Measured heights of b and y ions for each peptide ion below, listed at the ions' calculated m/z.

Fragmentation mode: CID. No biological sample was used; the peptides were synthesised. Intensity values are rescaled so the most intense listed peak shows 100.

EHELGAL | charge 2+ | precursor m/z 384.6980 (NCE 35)
(639.346,1) y6
(637.294,100) b6
(566.257,9) b5
(509.235,10) b4
(502.287,5) y5
(396.151,2) b3
(373.245,3) y4
(320.177,5) y6²⁺
(319.151,5) b6²⁺
(267.109,2) b2
(260.160,6) y3
(203.139,7) y2
(132.102,38) y1

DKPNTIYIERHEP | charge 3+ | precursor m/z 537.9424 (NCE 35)
(943.463,4) y7
(832.420,1) b7
(780.400,3) y6
(748.878,32) b12²⁺
(684.849,100) y11²⁺
(669.357,2) b6
(667.316,4) y5
(636.323,4) y10²⁺
(579.301,1) y9²⁺
(556.273,2) b5
(528.777,2) y8²⁺
(472.235,3) y7²⁺
(269.640,2) y4²⁺
(244.129,3) b2

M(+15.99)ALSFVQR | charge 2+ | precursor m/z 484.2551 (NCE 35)
(820.468,4) y7
(793.391,5) b7
(749.430,47) y6
(665.333,5) b6
(636.346,100) y5
(566.264,3) b5
(549.314,23) y4
(419.196,10) b4
(402.246,17) y3
(375.219,1) y6²⁺
(332.164,47) b3
(303.178,11) y2
(219.080,33) b2
(175.119,6) y1

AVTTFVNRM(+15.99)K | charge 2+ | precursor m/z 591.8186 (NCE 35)
(1036.524,7) b9
(1012.524,21) y8
(911.477,16) y7
(889.489,9) b8
(810.429,28) y6
(733.388,2) b7
(663.361,38) y5
(619.345,3) b6
(564.292,33) y4
(556.300,12) y9²⁺
(520.277,8) b5
(518.766,3) b9²⁺
(506.766,100) y8²⁺
(456.242,25) y7²⁺
(450.249,7) y3
(445.248,3) b8²⁺
(405.718,10) y6²⁺
(373.208,5) b4
(332.184,5) y5²⁺
(294.148,4) y2
(272.160,5) b3
(171.113,2) b2

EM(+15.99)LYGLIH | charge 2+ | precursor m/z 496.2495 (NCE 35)
(836.422,2) b7
(715.414,26) y6
(602.330,46) y5
(439.266,100) y4
(431.728,2) y7²⁺
(390.169,2) b3
(382.245,10) y3
(358.211,2) y6²⁺
(277.085,6) b2
(269.161,22) y2
(156.077,4) y1

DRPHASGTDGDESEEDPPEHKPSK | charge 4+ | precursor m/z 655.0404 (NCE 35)
(1109.461,1) b11
(1020.935,4) y19²⁺
(1011.401,1) b19²⁺
(977.419,3) y18²⁺
(948.908,2) y17²⁺
(937.412,3) b9
(919.500,10) y8
(898.354,5) b17²⁺
(849.827,81) b16²⁺
(840.871,30) y15²⁺
(824.350,3) b23³⁺
(822.385,5) b8
(792.314,9) b15²⁺
(762.988,3) b21³⁺
(754.847,4) y13²⁺
(727.793,5) b14²⁺
(721.338,1) b7
(704.638,3) y20³⁺
(690.326,3) y12²⁺
(664.316,2) b6
(646.810,13) y11²⁺
(619.755,6) b12²⁺
(596.352,2) y5
(577.284,3) b5
(555.234,4) b11²⁺
(517.767,2) y9²⁺
(506.247,8) b4
(497.720,1) b10²⁺
(469.210,6) b9²⁺
(460.253,100) y8²⁺
(459.293,1) y4
(442.517,2) b13³⁺
(411.696,5) b8²⁺
(361.172,1) b7²⁺
(332.662,3) b6²⁺
(331.198,4) y3
(289.146,3) b5²⁺
(272.135,2) b2
(253.627,4) b4²⁺

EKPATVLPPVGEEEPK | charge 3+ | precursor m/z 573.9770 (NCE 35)
(981.489,21) y9
(884.436,9) y8
(739.435,42) b7
(738.883,2) b14²⁺
(731.893,3) y14²⁺
(688.315,6) y6
(631.293,1) y5
(626.351,5) b6
(609.840,2) b12²⁺
(547.790,5) y10²⁺
(545.319,1) b11²⁺
(516.808,3) b10²⁺
(502.251,1) y4
(491.248,100) y9²⁺
(418.747,5) b8²⁺
(370.221,8) b7²⁺